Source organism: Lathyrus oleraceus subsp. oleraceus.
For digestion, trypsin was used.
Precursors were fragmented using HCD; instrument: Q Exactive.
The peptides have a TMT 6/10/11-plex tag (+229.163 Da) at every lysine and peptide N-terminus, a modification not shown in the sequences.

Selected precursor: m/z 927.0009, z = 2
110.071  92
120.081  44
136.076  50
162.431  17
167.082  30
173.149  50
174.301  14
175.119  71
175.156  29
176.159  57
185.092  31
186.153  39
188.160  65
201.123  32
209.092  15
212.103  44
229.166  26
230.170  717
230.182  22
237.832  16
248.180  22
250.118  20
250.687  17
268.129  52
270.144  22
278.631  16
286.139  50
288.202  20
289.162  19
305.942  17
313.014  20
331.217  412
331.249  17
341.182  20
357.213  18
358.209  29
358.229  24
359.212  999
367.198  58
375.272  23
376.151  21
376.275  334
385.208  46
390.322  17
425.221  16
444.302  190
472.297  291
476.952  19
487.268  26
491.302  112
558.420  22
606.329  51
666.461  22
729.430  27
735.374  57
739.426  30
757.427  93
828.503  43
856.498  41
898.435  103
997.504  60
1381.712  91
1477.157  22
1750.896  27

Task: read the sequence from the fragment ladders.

The neutral mass calculated from the precursor m/z 927.0009 and charge 2+ is 1851.987 Da.

y ladder as read from the C-terminus, with water plus a proton (19.018) as the base:
y1 376.275: +357.257 = K(+229.16)
y2 491.302: +115.027 = D
y3 606.329: +115.027 = D
y4 735.374: +129.045 = E
y5 898.435: +163.061 = Y
y6 997.504: +99.069 = V
y? 1381.712: +384.208 = a stretch that the mass alone does not identify
From the final y ion to the whole peptide (MH+): 471.28 = a gap that may be E + L/I, or N + Q, after taking off the terminal +229.16 (this step gives no order)

b ladder as read from the N-terminus, with a proton (1.007) as the base:
b1 359.212: +358.205 = E with the terminal +229.16
b2 472.297: +113.085 = L/I
b? 757.427: +285.130 = a gap that may be E + R, or V + W (this step gives no order)
b? 856.498: +99.071 = V

The steps fix EL{285.130}VVYEDDK, where a mass stands for residues that they leave open. Leu and Ile weigh the same, so both are written L.

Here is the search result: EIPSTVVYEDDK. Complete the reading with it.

PST weighs 285.132, for the gap of 285.130.
Whole peptide: calculated 1851.987 Da, measured 1851.987.

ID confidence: 99%
What each peak is:
- 136.08: Imm-Y
- 167.08: internal PS-H2O
- 185.09: internal PS
- 201.12: internal TV
- 230.17: intact tag
- 268.13: internal PST-H2O
- 286.14: internal PST
- 331.22: a1
- 359.21: b1
- 376.28: y1
- 385.21: internal PSTV
- 444.30: a2
- 472.30: b2
- 491.30: y2
- 606.33: y3
- 729.43: a5
- 735.37: y4
- 757.43: b5
- 828.50: a6
- 856.50: b6
- 898.44: y5
- 997.50: y6
- 1381.71: y10